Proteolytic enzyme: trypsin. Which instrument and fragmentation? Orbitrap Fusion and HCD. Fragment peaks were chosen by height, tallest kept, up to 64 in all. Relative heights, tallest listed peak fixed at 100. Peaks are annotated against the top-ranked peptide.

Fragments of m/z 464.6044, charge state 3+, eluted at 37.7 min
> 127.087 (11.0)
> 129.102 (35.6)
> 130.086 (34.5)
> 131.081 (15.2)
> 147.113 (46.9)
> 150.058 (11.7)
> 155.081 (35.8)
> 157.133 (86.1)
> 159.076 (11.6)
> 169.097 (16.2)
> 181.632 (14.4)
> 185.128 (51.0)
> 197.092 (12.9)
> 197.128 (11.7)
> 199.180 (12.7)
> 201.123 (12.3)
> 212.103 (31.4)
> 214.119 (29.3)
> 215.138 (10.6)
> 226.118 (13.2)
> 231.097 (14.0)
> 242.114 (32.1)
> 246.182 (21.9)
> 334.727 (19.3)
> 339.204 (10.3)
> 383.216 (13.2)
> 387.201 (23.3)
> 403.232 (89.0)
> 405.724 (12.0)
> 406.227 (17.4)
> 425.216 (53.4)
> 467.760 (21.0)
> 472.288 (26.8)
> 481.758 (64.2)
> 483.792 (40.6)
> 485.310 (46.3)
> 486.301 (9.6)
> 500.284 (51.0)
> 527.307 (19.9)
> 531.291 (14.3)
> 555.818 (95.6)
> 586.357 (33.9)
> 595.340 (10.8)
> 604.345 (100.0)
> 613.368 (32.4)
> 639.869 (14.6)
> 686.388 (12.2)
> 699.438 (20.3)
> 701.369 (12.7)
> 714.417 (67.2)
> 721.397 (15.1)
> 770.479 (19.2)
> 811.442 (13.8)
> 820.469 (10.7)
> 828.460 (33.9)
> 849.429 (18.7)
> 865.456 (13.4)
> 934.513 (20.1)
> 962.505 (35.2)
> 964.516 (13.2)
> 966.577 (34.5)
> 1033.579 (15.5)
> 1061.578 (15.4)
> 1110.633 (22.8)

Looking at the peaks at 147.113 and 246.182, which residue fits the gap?
Subtraction gives 99.069, which matches the residue mass of valine (V) (99.068).

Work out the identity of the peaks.
147.11 y1+, 246.18 y2+, 966.58 y8+, 483.79 y8++, 527.31 y9++, 1110.63 y10+, 555.82 y10++, 604.35 y11++, 403.23 y11+++, 639.87 y12++, 185.13 b2+, 339.20 b4+, 129.10 y1-H2O+, 130.09 y1-NH3+, 595.34 y11-H2O++, 157.13 a2+, 226.12 internal APG, 242.11 internal PGS, 721.40 internal PERPQL

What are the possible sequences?
IAPGSPERPQLVK
Confidence: very high, 99%